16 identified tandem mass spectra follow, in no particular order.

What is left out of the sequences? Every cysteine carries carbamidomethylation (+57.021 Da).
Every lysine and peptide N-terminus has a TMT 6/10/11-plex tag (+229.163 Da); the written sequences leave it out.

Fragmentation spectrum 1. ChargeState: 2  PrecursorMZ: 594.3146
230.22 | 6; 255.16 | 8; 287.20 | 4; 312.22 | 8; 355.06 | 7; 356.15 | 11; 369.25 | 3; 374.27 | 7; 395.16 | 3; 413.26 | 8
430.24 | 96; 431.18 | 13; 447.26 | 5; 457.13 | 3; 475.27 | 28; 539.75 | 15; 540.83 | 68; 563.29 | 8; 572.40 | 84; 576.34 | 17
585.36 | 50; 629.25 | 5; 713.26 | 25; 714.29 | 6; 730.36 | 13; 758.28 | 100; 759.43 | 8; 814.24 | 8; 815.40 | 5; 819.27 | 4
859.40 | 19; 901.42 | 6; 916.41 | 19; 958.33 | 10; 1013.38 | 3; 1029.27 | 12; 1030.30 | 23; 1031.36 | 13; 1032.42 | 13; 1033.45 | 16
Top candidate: GSTPGETGPR, 99%
Molecular formula: C46[13C]4H83N14[15N]O18; Monoisotopic mass: 1186.6145 Da; Error: +0.1 ppm; Protein: Serine/threonine-protein kinase LMTK3 (Lmtk3, Q5XJV6); Precursor neutral mass: 1186.615 Da; Order not shown by the fragments: none
Marked peaks: 255.16 [y2-17], 287.20 [b1], 312.22 [y3-17], 356.15 [b2-18], 374.27 [b2], 413.26 [y4-17], 430.24 [y4], 431.18 [y4 13C], 447.26 [a3], 457.13 [b3-18], 475.27 [b3], 572.40 [b4], 585.36 [precursor-18^2], 629.25 [b5], 713.26 [y7], 714.29 [y7 13C], 730.36 [a6], 758.28 [b6], 759.43 [b6 13C], 814.24 [y8], 815.40 [y8 13C], 859.40 [b7], 901.42 [y9], 916.41 [b8], 1013.38 [b9]

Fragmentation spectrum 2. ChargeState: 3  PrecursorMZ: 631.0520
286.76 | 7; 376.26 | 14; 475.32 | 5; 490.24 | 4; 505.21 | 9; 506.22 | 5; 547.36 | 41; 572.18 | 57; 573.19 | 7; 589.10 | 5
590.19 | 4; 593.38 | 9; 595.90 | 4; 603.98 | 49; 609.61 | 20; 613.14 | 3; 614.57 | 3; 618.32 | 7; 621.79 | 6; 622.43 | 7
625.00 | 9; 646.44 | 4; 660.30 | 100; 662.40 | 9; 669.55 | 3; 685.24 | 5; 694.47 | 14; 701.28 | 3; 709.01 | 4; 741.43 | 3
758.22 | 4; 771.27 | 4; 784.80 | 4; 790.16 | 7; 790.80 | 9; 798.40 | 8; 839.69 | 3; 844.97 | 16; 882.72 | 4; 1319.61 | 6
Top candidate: RYQVTTDLLPVK, 99%
Molecular formula: C81[13C]8H149N19[15N]2O23; Monoisotopic mass: 1890.1344 Da; Error: -0.1 ppm; Protein: Ubiquitin carboxyl-terminal hydrolase 29 (Usp29, Q9ES63); Precursor neutral mass: 1890.134 Da; Order not shown by the fragments: R1-D7
Marked peaks: 286.76 [y3^2], 376.26 [y1], 475.32 [y2], 547.36 [b7^2], 572.18 [y3], 573.19 [y3 13C], 603.98 [b8^2], 625.00 [precursor-18^3], 660.30 [b9^2], 685.24 [y4], 709.01 [b10^2], 798.40 [y5], 1319.61 [b9]

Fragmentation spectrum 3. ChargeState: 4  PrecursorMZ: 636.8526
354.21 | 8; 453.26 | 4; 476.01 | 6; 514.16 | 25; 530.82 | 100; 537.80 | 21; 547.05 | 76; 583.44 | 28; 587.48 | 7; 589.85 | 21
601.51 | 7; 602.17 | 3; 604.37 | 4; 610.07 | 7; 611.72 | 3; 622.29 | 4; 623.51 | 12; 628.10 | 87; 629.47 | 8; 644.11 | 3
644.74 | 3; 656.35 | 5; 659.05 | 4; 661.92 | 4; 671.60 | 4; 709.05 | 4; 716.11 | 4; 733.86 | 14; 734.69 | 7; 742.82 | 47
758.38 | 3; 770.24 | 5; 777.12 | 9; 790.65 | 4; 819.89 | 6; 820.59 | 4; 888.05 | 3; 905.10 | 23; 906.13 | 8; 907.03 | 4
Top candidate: SDLNGPTDNNNIPETKK, 90%
Molecular formula: C100[13C]12H185N26[15N]3O37; Monoisotopic mass: 2543.3800 Da; Error: +0.5 ppm; Protein: Amyloid-beta A4 precursor protein-binding family A member 2 (Apba2, P98084); Precursor neutral mass: 2543.381 Da; Order not shown by the fragments: S1-I12, P13-K17
Marked peaks: 530.82 [y5^2], 623.51 [y13-18^3], 742.82 [b12^2]

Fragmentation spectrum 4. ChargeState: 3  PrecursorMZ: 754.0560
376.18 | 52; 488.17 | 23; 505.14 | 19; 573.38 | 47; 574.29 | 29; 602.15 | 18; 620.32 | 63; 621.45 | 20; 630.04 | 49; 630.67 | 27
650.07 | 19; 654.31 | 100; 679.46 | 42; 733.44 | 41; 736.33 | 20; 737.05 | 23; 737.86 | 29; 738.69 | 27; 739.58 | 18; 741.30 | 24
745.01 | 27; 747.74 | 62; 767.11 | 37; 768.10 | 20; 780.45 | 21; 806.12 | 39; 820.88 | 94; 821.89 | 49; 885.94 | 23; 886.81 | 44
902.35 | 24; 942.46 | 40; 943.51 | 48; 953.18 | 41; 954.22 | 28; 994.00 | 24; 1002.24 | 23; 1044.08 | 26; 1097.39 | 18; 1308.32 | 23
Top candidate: SSFVGVSGEEVWFDEK, 90%
Molecular formula: C98[13C]8H156N20[15N]2O32; Monoisotopic mass: 2259.1465 Da; Error: -0.1 ppm; Protein: Metabotropic glutamate receptor 1 (Grm1, P97772); Precursor neutral mass: 2259.146 Da; Order not shown by the fragments: S1-V4, G5-V11
Marked peaks: 376.18 [y1], 488.17 [y2-17], 505.14 [y2], 602.15 [y3-18], 620.32 [y3], 621.45 [y3 13C], 650.07 [b4], 654.31 [b11^2], 767.11 [y4], 768.10 [y4 13C], 806.12 [b6 or y12^2], 820.88 [b13^2], 942.46 [b15^2], 953.18 [y5], 954.22 [y5 13C]

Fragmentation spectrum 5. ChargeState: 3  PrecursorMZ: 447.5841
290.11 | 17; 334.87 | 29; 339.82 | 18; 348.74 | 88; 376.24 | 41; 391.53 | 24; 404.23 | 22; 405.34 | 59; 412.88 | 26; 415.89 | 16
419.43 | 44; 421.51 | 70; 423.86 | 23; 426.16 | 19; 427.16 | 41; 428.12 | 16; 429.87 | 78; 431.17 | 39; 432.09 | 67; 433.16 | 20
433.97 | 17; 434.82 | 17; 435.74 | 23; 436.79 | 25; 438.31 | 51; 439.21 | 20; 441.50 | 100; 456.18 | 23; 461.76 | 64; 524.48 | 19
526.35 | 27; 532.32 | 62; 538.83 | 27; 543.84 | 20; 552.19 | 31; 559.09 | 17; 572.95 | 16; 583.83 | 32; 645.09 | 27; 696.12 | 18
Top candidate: ELSHLLEDR, 99%
Molecular formula: C55[13C]4H98N15[15N]O19; Monoisotopic mass: 1339.7299 Da; Error: +0.4 ppm; Protein: Transport and Golgi organization protein 6 homolog (Tango6, Q8C3S2); Precursor neutral mass: 1339.730 Da; Order not shown by the fragments: E1-H4
Marked peaks: 290.11 [y2], 348.74 [b4^2], 405.34 [b5^2], 419.43 [y3], 461.76 [b6^2], 526.35 [b7^2], 532.32 [y4], 583.83 [b8^2]

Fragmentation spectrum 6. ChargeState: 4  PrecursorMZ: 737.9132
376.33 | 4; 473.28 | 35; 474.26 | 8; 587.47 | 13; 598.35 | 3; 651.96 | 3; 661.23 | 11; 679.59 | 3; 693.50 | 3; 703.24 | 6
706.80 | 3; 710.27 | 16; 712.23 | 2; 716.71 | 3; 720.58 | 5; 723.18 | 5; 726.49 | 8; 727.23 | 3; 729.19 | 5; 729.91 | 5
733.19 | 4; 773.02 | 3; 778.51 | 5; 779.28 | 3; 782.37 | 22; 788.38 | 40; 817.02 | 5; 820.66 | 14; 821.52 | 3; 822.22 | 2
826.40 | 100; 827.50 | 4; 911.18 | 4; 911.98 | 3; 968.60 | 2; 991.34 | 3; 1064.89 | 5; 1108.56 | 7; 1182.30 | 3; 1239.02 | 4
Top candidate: LARPVKYEELYCFSFNPK, 90%
Molecular formula: C130[13C]12H217N28[15N]3O34S; Monoisotopic mass: 2947.6239 Da; Error: -0.1 ppm; Protein: Phosphatidylinositol-3-phosphate phosphatase MTMR7 (Mtmr7, Q9Z2C9); Precursor neutral mass: 2947.624 Da; Order not shown by the fragments: L1-E9, L10-Y11, S14-F15
Marked peaks: 376.33 [y1], 473.28 [y2], 474.26 [y2 13C], 587.47 [y3], 661.23 [b12^3], 710.27 [b13^3], 773.02 [b9^2], 782.37 [b15-18^3], 788.38 [b15^3], 820.66 [b10-18^2], 826.40 [b16^3], 911.18 [b11^2], 968.60 [y6], 991.34 [b12^2], 1064.89 [b13^2]

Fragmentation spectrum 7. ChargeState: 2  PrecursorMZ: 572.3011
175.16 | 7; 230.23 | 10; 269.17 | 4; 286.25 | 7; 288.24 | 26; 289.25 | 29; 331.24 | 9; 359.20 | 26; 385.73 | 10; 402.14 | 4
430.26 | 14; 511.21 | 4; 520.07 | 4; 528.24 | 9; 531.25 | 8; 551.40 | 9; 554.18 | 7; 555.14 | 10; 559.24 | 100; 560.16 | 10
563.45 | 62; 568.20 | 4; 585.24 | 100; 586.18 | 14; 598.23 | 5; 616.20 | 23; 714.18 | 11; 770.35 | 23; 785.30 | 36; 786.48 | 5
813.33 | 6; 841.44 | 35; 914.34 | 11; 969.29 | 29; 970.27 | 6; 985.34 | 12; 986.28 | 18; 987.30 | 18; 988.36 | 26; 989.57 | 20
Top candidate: EAEGPGAQR, 99%
Molecular formula: C44[13C]4H79N14[15N]O17; Monoisotopic mass: 1142.5883 Da; Error: -0.6 ppm; Protein: KIF-binding protein (Kifbp, Q6ZPU9); Precursor neutral mass: 1142.588 Da; Order not shown by the fragments: P5-G6
Marked peaks: 175.16 [y1], 286.25 [y2-17], 331.24 [a1], 359.20 [b1], 402.14 [a2], 430.26 [b2], 511.21 [y5-17], 528.24 [y5], 531.25 [a3], 559.24 [b3], 560.16 [b3 13C], 563.45 [precursor-18^2], 568.20 [y6-17], 585.24 [y6], 586.18 [y6 13C], 598.23 [b4-18], 616.20 [b4], 714.18 [y7], 770.35 [b6], 785.30 [y8], 786.48 [y8 13C], 813.33 [a7], 841.44 [b7], 969.29 [b8], 970.27 [b8 13C]

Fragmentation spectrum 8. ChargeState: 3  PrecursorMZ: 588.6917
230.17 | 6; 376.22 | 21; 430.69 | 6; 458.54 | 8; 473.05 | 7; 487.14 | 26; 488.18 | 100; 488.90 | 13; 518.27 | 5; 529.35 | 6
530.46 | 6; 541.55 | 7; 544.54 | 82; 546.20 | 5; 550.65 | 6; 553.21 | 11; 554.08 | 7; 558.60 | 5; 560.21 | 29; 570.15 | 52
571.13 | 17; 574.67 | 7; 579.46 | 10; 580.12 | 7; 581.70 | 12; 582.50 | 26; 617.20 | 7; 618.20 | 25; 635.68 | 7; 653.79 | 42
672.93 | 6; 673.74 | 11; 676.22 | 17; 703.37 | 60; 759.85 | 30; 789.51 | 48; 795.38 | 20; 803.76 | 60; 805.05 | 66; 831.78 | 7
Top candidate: KLCDIFAVLAR, 99%
Molecular formula: C75[13C]8H140N18[15N]2O19S; Monoisotopic mass: 1763.0533 Da; Error: -0.0 ppm; Protein: Ran-binding protein 6 (Ranbp6, Q8BIV3); Precursor neutral mass: 1763.053 Da; Order not shown by the fragments: K1-D4
Marked peaks: 488.18 [b4^2], 529.35 [y5], 544.54 [b5^2], 618.20 [b6^2], 653.79 [b7^2], 676.22 [y6], 703.37 [b8^2], 759.85 [b9^2], 789.51 [y7], 795.38 [b10^2]

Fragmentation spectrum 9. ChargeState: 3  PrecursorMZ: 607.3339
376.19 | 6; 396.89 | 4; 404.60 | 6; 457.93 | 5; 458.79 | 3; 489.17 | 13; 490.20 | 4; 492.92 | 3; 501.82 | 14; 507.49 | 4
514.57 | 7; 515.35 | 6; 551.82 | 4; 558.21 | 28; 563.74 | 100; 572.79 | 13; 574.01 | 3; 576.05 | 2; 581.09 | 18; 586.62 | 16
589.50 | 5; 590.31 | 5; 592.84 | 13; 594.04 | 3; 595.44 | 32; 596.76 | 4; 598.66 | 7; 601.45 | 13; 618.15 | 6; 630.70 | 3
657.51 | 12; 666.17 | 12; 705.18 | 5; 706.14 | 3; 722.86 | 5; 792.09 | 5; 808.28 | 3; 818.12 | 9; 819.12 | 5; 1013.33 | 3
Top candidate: MEAQEPLSSEKL, 99%
Molecular formula: C73[13C]8H136N16[15N]2O26S; Monoisotopic mass: 1818.9803 Da; Error: -0.2 ppm; Precursor neutral mass: 1818.980 Da; Order not shown by the fragments: M1-E5, P6-L7, K11-L12
Marked peaks: 489.17 [y2], 501.82 [y7^2], 514.57 [b7^2], 558.21 [b8^2], 592.84 [b9-18^2], 618.15 [y3], 666.17 [b10^2 or y10^2], 705.18 [y4], 818.12 [b5], 819.12 [b5 13C]

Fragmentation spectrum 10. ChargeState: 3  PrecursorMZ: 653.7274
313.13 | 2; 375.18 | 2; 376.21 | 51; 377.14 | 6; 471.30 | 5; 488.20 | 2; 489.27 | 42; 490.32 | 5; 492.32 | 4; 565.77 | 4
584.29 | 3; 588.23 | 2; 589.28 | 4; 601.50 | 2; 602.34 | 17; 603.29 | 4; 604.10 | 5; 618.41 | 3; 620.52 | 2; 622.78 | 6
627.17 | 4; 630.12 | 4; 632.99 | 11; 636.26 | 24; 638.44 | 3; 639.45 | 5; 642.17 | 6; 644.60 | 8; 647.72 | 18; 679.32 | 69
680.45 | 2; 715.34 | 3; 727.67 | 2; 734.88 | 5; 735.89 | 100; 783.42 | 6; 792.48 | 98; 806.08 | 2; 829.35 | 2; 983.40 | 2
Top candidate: GQSPAIAEFNLLLK, 99%
Molecular formula: C85[13C]8H153N19[15N]2O24; Monoisotopic mass: 1958.1606 Da; Error: -0.1 ppm; Protein: FERM domain-containing protein 3 (Frmd3, Q8BHD4); Precursor neutral mass: 1958.160 Da; Order not shown by the fragments: G1-I6, A7-E8
Marked peaks: 376.21 [y1], 377.14 [y1 13C], 471.30 [y2-18], 489.27 [y2], 490.32 [y2 13C], 492.32 [b8^2], 565.77 [b9^2], 584.29 [y3-18], 602.34 [y3], 603.29 [y3 13C], 622.78 [b10^2], 636.26 [y9-18^2], 647.72 [precursor-18^3], 679.32 [b11^2], 715.34 [y4], 735.89 [b12^2], 783.42 [b6], 792.48 [b13^2], 983.40 [b8]

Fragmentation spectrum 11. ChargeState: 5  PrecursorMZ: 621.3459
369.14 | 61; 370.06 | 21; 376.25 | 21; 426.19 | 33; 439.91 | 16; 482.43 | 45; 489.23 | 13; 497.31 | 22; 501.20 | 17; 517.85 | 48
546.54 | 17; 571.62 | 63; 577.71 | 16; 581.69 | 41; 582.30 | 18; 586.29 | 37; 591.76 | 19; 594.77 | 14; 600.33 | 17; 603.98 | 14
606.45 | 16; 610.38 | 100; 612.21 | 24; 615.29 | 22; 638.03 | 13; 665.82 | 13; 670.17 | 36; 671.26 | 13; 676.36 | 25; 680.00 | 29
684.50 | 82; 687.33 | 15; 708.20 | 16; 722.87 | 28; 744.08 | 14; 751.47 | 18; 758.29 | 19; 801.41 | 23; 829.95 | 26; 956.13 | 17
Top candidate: HELLLGAAGAGPGAGPQQATPGALLQAGPPR, 90%
Molecular formula: C134[13C]4H225N40[15N]O40; Monoisotopic mass: 3101.6937 Da; Error: -0.2 ppm; Protein: U5 small nuclear ribonucleoprotein 40 kDa protein (Snrnp40, Q6PE01); Precursor neutral mass: 3101.693 Da; Order not shown by the fragments: H1-A7, A10-G11, P12-G13, P16-Q26, P29-R31
Marked peaks: 369.14 [y3], 370.06 [y3 13C], 426.19 [y4], 482.43 [b7^2], 497.31 [y5], 517.85 [b8^2], 546.54 [b9^2], 610.38 [b11^2], 687.33 [b13^2], 722.87 [b14^2], 751.47 [b15^2], 801.41 [y16^2], 829.95 [y17^2]

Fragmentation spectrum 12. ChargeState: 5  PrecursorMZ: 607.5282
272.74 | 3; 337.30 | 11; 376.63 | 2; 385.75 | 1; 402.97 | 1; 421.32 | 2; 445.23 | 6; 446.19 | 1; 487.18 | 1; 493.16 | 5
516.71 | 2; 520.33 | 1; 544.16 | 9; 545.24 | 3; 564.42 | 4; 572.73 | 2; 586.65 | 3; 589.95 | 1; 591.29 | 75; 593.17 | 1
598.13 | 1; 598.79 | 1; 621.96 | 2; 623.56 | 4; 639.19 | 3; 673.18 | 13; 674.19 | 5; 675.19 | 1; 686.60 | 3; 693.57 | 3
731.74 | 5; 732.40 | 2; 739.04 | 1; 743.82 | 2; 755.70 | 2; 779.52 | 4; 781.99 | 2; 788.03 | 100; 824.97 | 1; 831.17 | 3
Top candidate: SQVEPADYKADEDPALFHSVK, 99%
Molecular formula: C128[13C]12H216N29[15N]3O42; Monoisotopic mass: 3032.6064 Da; Error: -0.6 ppm; Protein: Phosphatidylinositol transfer protein beta isoform (Pitpnb, P53811); Precursor neutral mass: 3032.605 Da; Order not shown by the fragments: S1-Q2, P5-K9, A10-D11, E12-D13, P14-K21
Marked peaks: 337.30 [b4^2], 445.23 [b2], 446.19 [b2 13C], 544.16 [b3], 564.42 [y8^2], 673.18 [b4], 674.19 [b4 13C], 686.60 [y10^2], 779.52 [y12^2], 788.03 [y17^3]

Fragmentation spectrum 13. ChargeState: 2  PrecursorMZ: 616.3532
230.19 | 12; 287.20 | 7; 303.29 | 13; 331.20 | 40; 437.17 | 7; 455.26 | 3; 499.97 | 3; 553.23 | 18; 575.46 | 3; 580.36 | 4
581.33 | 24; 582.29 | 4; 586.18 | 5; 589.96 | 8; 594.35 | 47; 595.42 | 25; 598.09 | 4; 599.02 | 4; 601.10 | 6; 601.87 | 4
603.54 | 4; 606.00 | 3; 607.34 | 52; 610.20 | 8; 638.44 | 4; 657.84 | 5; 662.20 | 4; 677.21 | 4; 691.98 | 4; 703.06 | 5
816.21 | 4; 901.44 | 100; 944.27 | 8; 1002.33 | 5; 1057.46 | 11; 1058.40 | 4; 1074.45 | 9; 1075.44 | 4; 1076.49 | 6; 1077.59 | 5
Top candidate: TPGPYAGALR, 98%
Molecular formula: C53[13C]4H91N14[15N]O15; Monoisotopic mass: 1230.6924 Da; Error: -0.4 ppm; Protein: Dendrin (Ddn, Q80TS7); Precursor neutral mass: 1230.692 Da; Order not shown by the fragments: P2-A6, G7-A8
Marked peaks: 303.29 [a1], 331.20 [b1], 607.34 [precursor-18^2], 816.21 [b6], 901.44 [y9], 944.27 [b8], 1057.46 [b9], 1058.40 [b9 13C]

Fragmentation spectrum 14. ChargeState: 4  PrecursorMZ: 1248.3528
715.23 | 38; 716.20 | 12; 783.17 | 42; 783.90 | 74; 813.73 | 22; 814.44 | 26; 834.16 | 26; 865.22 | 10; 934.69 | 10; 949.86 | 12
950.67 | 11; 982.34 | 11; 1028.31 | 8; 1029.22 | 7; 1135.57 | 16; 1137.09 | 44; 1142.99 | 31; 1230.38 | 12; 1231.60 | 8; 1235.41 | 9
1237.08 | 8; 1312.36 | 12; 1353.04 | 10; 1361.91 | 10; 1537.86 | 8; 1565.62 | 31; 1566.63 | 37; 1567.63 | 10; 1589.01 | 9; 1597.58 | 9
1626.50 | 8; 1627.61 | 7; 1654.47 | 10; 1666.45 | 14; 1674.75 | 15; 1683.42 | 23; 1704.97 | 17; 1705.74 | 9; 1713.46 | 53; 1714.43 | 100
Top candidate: NNEQPGLCGLSNLGNTCFMNSAIQCLSNTPPLTEYFLNDK, 90%
Molecular formula: C208[13C]8H339N55[15N]2O70S4; Monoisotopic mass: 4989.3811 Da; Error: +0.2 ppm; Protein: Ubiquitin carboxyl-terminal hydrolase 15 (Usp15, Q8R5H1); Precursor neutral mass: 4989.382 Da; Order not shown by the fragments: N1-Q4, P5-L7, C8-L10, S11-L13, C17-I23, Q24-T29, P30-E34, F36-K40
Marked peaks: 715.23 [b4], 716.20 [b4 13C], 783.17 [y11^2], 813.73 [b13^2], 865.22 [y5], 949.86 [b16^2], 982.34 [b7], 1028.31 [y6], 1312.36 [b10], 1361.91 [b23^2], 1565.62 [y11], 1566.63 [y11 13C], 1597.58 [y25^2], 1626.50 [b13], 1627.61 [b13 13C], 1654.47 [y26^2], 1666.45 [y12 or b14-17], 1683.42 [b14], 1713.46 [b29^2]

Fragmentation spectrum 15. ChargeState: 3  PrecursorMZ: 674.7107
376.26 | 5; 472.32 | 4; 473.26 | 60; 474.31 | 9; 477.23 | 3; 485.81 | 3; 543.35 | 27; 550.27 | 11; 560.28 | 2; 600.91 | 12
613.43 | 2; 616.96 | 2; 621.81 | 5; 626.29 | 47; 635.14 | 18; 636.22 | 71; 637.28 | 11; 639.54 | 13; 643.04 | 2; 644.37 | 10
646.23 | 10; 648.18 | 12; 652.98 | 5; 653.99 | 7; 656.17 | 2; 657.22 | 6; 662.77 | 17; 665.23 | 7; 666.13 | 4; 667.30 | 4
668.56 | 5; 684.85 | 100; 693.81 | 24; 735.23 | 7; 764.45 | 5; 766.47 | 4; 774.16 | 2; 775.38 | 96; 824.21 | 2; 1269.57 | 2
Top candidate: LQQEELETSVYPK, 90%
Molecular formula: C85[13C]8H150N18[15N]2O29; Monoisotopic mass: 2021.1087 Da; Error: +0.8 ppm; Protein: Death-inducer obliterator 1 (Dido1, Q8C9B9); Precursor neutral mass: 2021.110 Da; Order not shown by the fragments: L1-E4, E5-L6
Marked peaks: 376.26 [y1], 473.26 [y2], 474.31 [y2 13C], 485.81 [b6^2], 550.27 [b7^2], 600.91 [b8^2], 635.14 [b9-18^2], 636.22 [y3], 637.28 [y3 13C], 639.54 [y9-17^2], 644.37 [b9^2], 648.18 [y9^2], 684.85 [b10-18^2], 693.81 [b10^2], 735.23 [y4], 766.47 [b11-18^2], 775.38 [b11^2], 1269.57 [b9-18]

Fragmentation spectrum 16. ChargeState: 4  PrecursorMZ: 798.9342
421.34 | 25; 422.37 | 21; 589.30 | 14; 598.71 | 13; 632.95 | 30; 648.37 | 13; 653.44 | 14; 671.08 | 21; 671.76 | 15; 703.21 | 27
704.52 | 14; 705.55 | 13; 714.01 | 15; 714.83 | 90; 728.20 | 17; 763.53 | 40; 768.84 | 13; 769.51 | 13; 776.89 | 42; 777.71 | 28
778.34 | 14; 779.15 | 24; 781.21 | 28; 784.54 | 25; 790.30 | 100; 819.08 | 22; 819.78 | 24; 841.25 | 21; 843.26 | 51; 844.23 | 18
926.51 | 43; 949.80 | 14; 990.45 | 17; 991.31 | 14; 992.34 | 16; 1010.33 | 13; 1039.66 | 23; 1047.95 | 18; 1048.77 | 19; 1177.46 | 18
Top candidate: VVQGDIGEANEDVTQIVEILHSGPSK, 90%
Molecular formula: C133[13C]8H232N34[15N]2O47; Monoisotopic mass: 3191.7080 Da; Error: -0.1 ppm; Protein: ATP-dependent RNA helicase DDX42 (Ddx42, Q810A7); Precursor neutral mass: 3191.708 Da; Order not shown by the fragments: V1-D5, I6-A9, N10-E11, D12-V13, Q15-I16, E18-K26
Marked peaks: 421.34 [y6^2 or b6^2], 598.71 [y9^2], 648.37 [y10^2], 728.20 [b5], 768.84 [y12^2], 778.34 [b13^2], 819.78 [y13^2 or b14-18^2], 841.25 [y6 or b6], 926.51 [y15^2], 1010.33 [b8-17], 1047.95 [y17^2]

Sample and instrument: Sample source (organism): Mus musculus. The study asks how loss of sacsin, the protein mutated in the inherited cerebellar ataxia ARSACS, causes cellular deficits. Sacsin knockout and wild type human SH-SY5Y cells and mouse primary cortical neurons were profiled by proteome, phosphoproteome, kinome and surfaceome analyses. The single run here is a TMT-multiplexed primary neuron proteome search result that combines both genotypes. The protease used was trypsin. Which fragmentation method? CID. MS2 resolution: low (0.5 m/z tolerance).